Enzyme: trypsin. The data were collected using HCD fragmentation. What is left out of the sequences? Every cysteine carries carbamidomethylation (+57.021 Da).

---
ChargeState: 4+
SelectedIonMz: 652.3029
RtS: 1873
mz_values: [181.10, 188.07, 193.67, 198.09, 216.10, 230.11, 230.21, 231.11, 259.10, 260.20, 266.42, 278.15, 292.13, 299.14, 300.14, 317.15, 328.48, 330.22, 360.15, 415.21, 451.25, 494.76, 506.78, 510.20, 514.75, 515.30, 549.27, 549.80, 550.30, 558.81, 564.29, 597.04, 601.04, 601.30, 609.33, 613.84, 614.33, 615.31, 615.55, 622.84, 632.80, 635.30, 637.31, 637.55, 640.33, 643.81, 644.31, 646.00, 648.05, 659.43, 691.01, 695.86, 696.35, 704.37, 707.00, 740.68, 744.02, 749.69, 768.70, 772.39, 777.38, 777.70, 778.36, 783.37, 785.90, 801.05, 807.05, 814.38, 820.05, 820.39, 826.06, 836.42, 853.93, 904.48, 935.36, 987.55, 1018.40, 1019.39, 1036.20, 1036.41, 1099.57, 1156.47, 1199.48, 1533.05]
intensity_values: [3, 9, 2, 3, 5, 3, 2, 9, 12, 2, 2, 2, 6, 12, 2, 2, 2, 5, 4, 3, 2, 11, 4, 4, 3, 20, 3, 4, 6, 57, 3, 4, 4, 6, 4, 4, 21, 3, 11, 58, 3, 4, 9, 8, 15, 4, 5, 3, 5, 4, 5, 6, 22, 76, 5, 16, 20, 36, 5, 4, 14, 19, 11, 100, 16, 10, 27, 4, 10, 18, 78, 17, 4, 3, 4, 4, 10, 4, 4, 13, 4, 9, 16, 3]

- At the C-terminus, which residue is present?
  Lysine, symbol K.

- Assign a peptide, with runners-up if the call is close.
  {"(carb)-SGATCGRSDTYYQSPTGDRIRSK": "highly likely, 90%"}

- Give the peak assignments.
  y5 (659.43) | y5++ (330.22) | y9++ (515.30) | y10++ (558.81) | y11++ (622.84) | y12++ (704.37) | y13++ (785.90) | y14++ (836.42) | y18+++ (696.35) | y19+++ (749.69) | y20+++ (783.37) | y21+++ (807.05) | y22+++ (826.06) | b2 (188.07) | b3 (259.10) | b4 (360.15) | b9 (935.36) | b10 (1036.41) | b11 (1199.48) | y9-NH3++ (506.78) | y10-NH3 (1099.57) | y10-NH3++ (550.30) | y11-H2O++ (613.84) | y11-NH3++ (614.33) | y12-NH3++ (695.86) | b10-H2O (1018.40) | b10-NH3 (1019.39) | b10-NH3++ (510.20) | a3 (231.11) | prec-NH3++++ (648.05) | internal QS-H2O (198.09) | internal QS (216.10) | internal GAT (230.11) | internal YQ (292.13)

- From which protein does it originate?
  Methyl-CpG-binding domain protein 1 (MBD1, Q9UIS9), residues 24 to 46.